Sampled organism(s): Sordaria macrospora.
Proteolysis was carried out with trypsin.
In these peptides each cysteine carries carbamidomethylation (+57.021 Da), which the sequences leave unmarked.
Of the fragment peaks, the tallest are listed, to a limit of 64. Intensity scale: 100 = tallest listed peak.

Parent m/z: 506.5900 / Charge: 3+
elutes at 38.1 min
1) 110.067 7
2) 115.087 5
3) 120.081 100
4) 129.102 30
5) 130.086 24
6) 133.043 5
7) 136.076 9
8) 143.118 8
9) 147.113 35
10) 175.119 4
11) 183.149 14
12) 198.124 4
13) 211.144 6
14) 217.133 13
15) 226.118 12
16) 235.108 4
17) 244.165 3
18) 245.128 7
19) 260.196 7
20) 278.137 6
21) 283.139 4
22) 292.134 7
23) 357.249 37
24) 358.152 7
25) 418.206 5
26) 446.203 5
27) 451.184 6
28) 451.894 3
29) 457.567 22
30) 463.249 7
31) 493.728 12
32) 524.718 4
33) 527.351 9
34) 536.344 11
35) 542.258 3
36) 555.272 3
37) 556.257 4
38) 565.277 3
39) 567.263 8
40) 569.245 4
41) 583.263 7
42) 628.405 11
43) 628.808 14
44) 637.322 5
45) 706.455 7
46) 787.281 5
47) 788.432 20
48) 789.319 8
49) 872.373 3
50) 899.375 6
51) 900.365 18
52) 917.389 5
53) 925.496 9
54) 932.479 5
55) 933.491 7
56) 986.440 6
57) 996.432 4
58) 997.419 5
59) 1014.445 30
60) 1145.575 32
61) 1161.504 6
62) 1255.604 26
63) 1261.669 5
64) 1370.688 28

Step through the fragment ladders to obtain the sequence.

The precursor ion at m/z 506.5900 carries charge 3+, so its neutral mass is 1516.748 Da.

In the y series, reading runs from the C-terminus and begins at water plus a proton (19.018):
y1 147.113: +128.095 = K
y2 260.196: +113.083 = L/I
y3 357.249: +97.053 = P
y5 527.351: +170.102 = a gap consistent with A + V, or G + L/I
y6 628.405: +101.054 = T
y7 788.432: +160.027 = C(+57.02)
y8 925.496: +137.064 = H
y10 1145.575: +220.079 = a gap consistent with G + Y
y12 1370.688: +225.113 = a gap consistent with P + Q
Difference between MH+ and the last y ion: 147.07 = F

Starting from a proton (1.007), the b series reads from the N-terminus:
b2 245.128: +244.121 = a gap consistent with F + P, or L/I + M
b ion 1161.504: +916.376 = residues left unassigned
Whole peptide (MH+, less water) minus the last b ion: 338.24 = residues left unassigned

Across the two ladders, b 245.128 to the complement of y 1370.688: 97.05 = P
Across the two ladders, b 245.128 to the complement of y 1145.575: 128.06 = Q

Together the steps give FPQ[220.079]HCT[170.102]PLK, with each open stretch written as its mass. Read L as L or I.

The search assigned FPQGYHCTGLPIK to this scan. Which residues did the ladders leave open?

GY weighs 220.085, for the gap of 220.079.
GL weighs 170.106, for the gap of 170.102.
Whole peptide: calculated 1516.750 Da, measured 1516.748.

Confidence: 99%
Fragment matches: F immonium = 120.08 | y1-18 = 129.10 | y1-17 = 130.09 | C(cam) immonium = 133.04 | Y immonium = 136.08 | y1 = 147.11 | int LP-28 = 183.15 | int PQ-28 = 198.12 | int LP = 211.14 | a2 = 217.13 | int PQ = 226.12 | b2 = 245.13 | y2 = 260.20 | int PQG = 283.14 | y3 = 357.25 | int GYH = 358.15 | int PQGY = 446.20 | y12(3+) = 457.57 | y8(2+) = 463.25 | b9(2+) = 524.72 | y5 = 527.35 | int PQGYH = 583.26 | y6 = 628.41 | y11-17(2+) = 628.81 | y11(2+) = 637.32 | y7 = 788.43 | y8 = 925.50 | y10 = 1145.58 | b10 = 1161.50 | y12 = 1370.69